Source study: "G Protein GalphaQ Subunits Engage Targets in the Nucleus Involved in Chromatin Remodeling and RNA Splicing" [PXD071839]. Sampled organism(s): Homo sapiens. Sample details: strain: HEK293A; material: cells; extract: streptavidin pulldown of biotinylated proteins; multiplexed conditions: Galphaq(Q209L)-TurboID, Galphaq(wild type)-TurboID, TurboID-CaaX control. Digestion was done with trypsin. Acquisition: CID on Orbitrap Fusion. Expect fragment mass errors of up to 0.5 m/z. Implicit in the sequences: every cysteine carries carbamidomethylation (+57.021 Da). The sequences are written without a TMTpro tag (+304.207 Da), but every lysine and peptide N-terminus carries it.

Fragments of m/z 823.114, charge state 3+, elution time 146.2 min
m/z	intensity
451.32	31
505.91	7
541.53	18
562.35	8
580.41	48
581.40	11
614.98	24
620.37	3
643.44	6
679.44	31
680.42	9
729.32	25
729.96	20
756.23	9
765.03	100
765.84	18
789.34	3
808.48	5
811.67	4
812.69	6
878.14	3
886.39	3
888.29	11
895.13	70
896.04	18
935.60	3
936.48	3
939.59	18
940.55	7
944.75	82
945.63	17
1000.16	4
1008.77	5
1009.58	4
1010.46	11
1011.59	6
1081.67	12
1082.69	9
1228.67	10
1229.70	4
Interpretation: unknown